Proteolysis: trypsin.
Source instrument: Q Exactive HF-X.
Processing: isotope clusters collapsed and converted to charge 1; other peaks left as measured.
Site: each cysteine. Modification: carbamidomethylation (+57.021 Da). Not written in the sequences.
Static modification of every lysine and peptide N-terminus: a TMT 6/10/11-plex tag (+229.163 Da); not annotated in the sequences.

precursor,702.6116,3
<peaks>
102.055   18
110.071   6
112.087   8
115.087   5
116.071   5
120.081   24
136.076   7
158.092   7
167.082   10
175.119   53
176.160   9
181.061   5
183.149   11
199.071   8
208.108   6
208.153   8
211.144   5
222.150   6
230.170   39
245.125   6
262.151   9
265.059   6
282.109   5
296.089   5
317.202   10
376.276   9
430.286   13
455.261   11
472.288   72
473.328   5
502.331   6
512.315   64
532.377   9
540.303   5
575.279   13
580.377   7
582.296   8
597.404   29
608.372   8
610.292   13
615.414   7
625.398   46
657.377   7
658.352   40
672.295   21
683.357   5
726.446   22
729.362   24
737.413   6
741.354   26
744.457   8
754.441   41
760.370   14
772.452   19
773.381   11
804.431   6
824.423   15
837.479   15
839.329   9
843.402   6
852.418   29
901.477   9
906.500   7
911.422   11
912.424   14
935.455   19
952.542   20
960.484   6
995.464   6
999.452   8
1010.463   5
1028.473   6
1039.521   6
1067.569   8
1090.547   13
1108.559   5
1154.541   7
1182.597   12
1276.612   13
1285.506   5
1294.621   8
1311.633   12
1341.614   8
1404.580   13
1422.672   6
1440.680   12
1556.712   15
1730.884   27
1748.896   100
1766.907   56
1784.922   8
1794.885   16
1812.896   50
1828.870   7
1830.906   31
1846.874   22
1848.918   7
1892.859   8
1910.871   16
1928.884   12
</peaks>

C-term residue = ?
Arginine, symbol R.

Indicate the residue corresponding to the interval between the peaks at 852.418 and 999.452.
The difference is 147.034, which corresponds to methionine (M) with oxidation, residue mass 147.035.

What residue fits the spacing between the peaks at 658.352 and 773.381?
The distance between the peaks is 115.029, which fits the residue mass of aspartate (D), 115.027.

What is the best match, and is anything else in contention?
1) RGS(+79.97)LEM(+15.99)S(+79.97)S(+79.97)DGEPLSR (strong)

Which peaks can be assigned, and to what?
175.12 -> y_1, 262.15 -> y_2, 472.29 -> y_4, 658.35 -> y_6, 773.38 -> y_7, 222.15 -> b_2 2+, 610.29 -> b_3, 852.42 -> b_5, 999.45 -> b_6, 158.09 -> y_1-NH3, 245.13 -> y_2-NH3, 455.26 -> y_4-NH3, 512.32 -> b_3-H3PO4, 625.40 -> b_4-H3PO4, 754.44 -> b_5-H3PO4, 901.48 -> b_6-H3PO4, 935.46 -> b_6-CH4SO, 582.30 -> a_3, 824.42 -> a_5, 102.06 -> imm(E), 112.09 -> imm(R-NH3), 230.17 -> tag ion

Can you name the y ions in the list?
y1, y2, y4, y6 and y7.